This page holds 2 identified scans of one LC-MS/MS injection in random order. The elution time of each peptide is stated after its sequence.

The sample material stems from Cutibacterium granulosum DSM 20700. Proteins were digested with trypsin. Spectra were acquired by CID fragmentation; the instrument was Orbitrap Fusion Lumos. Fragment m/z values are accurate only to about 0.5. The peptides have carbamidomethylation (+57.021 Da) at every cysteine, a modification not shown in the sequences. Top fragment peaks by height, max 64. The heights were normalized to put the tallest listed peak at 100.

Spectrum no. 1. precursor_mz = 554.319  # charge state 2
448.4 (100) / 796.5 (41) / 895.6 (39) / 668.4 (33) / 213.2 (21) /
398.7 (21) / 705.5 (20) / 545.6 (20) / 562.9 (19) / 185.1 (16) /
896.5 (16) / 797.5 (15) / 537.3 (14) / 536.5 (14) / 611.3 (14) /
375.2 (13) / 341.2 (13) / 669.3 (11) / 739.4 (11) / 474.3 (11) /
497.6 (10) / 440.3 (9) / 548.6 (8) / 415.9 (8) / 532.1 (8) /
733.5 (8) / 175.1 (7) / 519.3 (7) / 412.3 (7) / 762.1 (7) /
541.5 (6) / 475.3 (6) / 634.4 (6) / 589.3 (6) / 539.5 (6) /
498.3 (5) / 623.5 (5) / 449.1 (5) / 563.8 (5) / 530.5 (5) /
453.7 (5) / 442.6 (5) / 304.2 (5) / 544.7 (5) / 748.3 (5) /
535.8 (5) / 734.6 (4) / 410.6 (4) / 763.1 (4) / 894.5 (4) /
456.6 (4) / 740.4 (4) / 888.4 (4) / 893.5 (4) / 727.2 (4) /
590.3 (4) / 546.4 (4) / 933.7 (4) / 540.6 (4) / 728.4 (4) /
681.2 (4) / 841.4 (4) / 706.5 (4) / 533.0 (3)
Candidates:
#1 LVVGAGHVAER: 0.99
Explained peaks:
448.4 (100) "y9^2" / 796.5 (41) "y8" / 895.6 (39) "y9" / 668.4 (33) "y6" / 213.2 (21) "b2" /
398.7 (21) "y8^2" / 705.5 (20) "a8" / 545.6 (20) "prec-H2O^2" / 562.9 (19) "unknown" / 185.1 (16) "a2" /
896.5 (16) "y9 iso1" / 797.5 (15) "y8 iso1" / 537.3 (14) "unknown" / 536.5 (14) "unknown" / 611.3 (14) "y5" /
375.2 (13) "y3" / 341.2 (13) "a4" / 669.3 (11) "y6 iso1" / 739.4 (11) "y7" / 474.3 (11) "y4" /
497.6 (10) "unknown" / 440.3 (9) "b5" / 548.6 (8) "unknown" / 415.9 (8) "unknown" / 532.1 (8) "unknown" /
733.5 (8) "b8" / 175.1 (7) "y1" / 519.3 (7) "unknown" / 412.3 (7) "a5" / 762.1 (7) "unknown" /
541.5 (6) "unknown" / 475.3 (6) "unknown" / 634.4 (6) "b7" / 589.3 (6) "unknown" / 539.5 (6) "unknown" /
498.3 (5) "unknown" / 623.5 (5) "unknown" / 449.1 (5) "unknown" / 563.8 (5) "unknown" / 530.5 (5) "unknown" /
453.7 (5) "unknown" / 442.6 (5) "unknown" / 304.2 (5) "y2" / 544.7 (5) "unknown" / 748.3 (5) "unknown" /
535.8 (5) "unknown" / 734.6 (4) "b8 iso1" / 410.6 (4) "unknown" / 763.1 (4) "unknown" / 894.5 (4) "unknown" /
456.6 (4) "unknown" / 740.4 (4) "y7 iso1" / 888.4 (4) "unknown" / 893.5 (4) "unknown" / 727.2 (4) "unknown" /
590.3 (4) "unknown" / 546.4 (4) "unknown" / 933.7 (4) "b10" / 540.6 (4) "unknown" / 728.4 (4) "unknown" /
681.2 (4) "unknown" / 841.4 (4) "unknown" / 706.5 (4) "unknown" / 533.0 (3) "unknown"
Elution time: 26.6 minutes

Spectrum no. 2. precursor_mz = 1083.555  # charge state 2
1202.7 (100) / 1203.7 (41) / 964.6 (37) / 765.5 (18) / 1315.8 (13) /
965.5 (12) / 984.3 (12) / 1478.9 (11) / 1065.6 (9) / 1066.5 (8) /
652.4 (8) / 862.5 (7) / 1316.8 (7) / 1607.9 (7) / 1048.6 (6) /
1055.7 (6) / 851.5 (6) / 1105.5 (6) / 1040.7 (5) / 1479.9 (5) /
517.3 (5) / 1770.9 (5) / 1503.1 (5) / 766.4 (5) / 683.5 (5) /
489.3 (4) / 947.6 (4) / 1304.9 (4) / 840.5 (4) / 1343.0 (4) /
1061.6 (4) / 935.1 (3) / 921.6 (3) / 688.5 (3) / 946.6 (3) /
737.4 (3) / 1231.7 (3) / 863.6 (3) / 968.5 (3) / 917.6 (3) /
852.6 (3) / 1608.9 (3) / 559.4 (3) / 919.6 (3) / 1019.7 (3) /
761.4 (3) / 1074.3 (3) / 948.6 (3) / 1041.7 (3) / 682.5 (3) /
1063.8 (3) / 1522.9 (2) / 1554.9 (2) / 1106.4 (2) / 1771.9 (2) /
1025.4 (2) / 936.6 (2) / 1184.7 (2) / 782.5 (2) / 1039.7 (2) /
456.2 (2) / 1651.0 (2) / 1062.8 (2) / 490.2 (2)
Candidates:
#1 AKPVYEYLPGWTEDITGAR: 0.99
Explained peaks:
1202.7 (100) "y11" / 1203.7 (41) "y11 iso1" / 964.6 (37) "b8" / 765.5 (18) "unknown" / 1315.8 (13) "y12" /
965.5 (12) "b8 iso1" / 984.3 (12) "y17^2" / 1478.9 (11) "y13" / 1065.6 (9) "unknown" / 1066.5 (8) "unknown" /
652.4 (8) "unknown" / 862.5 (7) "y8" / 1316.8 (7) "y12 iso1" / 1607.9 (7) "y14" / 1048.6 (6) "y9" /
1055.7 (6) "unknown" / 851.5 (6) "b7" / 1105.5 (6) "y10" / 1040.7 (5) "unknown" / 1479.9 (5) "y13 iso1" /
517.3 (5) "y5" / 1770.9 (5) "y15" / 1503.1 (5) "unknown" / 766.4 (5) "unknown" / 683.5 (5) "unknown" /
489.3 (4) "unknown" / 947.6 (4) "b8-NH3" / 1304.9 (4) "b11" / 840.5 (4) "unknown" / 1343.0 (4) "unknown" /
1061.6 (4) "b9" / 935.1 (3) "unknown" / 921.6 (3) "unknown" / 688.5 (3) "b6" / 946.6 (3) "b8-H2O" /
737.4 (3) "unknown" / 1231.7 (3) "unknown" / 863.6 (3) "y8 iso1" / 968.5 (3) "unknown" / 917.6 (3) "unknown" /
852.6 (3) "b7 iso1" / 1608.9 (3) "y14 iso1" / 559.4 (3) "b5" / 919.6 (3) "unknown" / 1019.7 (3) "unknown" /
761.4 (3) "y7" / 1074.3 (3) "unknown" / 948.6 (3) "b8-NH3 iso1" / 1041.7 (3) "unknown" / 682.5 (3) "unknown" /
1063.8 (3) "unknown" / 1522.9 (2) "unknown" / 1554.9 (2) "unknown" / 1106.4 (2) "y10 iso1" / 1771.9 (2) "y15 iso1" /
1025.4 (2) "unknown" / 936.6 (2) "a8" / 1184.7 (2) "y11-H2O" / 782.5 (2) "unknown" / 1039.7 (2) "unknown" /
456.2 (2) "unknown" / 1651.0 (2) "unknown" / 1062.8 (2) "b9 iso1" / 490.2 (2) "unknown"
Elution time: 62.7 minutes